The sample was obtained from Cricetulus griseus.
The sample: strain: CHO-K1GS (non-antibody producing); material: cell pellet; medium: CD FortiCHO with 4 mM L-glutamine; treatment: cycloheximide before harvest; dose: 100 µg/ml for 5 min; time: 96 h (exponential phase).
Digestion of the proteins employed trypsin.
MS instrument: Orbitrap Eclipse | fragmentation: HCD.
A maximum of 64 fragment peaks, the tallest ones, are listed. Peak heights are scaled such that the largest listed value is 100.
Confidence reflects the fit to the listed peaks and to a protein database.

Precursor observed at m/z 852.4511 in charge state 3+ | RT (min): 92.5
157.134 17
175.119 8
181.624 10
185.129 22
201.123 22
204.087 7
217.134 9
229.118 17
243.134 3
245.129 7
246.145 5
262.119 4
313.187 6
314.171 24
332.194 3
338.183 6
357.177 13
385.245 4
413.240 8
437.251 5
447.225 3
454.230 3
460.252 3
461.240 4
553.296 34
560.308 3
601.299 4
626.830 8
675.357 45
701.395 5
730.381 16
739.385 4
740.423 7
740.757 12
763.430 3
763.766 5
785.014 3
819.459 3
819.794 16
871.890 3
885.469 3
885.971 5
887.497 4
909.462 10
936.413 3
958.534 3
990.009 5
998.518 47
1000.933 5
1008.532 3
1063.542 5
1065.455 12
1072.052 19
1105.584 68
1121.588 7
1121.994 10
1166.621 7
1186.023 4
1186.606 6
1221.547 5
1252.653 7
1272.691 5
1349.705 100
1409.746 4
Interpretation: ALEVFPEFAAAHSNLASVLQQQGK - 0.99
Formula: C115H179N31O35
Precursor mass error: +5.3 ppm
Explained intensity: 27%
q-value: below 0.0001
Peak labels:
157.134 a2
185.129 b2
314.171 b3
332.194 y3
385.245 a4
413.240 b4
460.252 y4
560.308 b5
701.395 y6
885.469 y17++
885.971 y17++ 13C
887.497 y8
958.534 y9
990.009 y19-NH3++
998.518 y19++
1063.542 y20-NH3++
1072.052 y20++
1121.588 y21++
1272.691 y12
1409.746 y13
Probable co-eluting peptide: DLQPFPVC[Carbamidomethyl]QALVYR (2+), giving y1 175.119, b2 229.118, y2 338.183, b3 357.177, y3 437.251, b4 454.230, b5 601.299, y7 909.462, y8 1008.532, y9 1105.584, y10 1252.653, y11 1349.705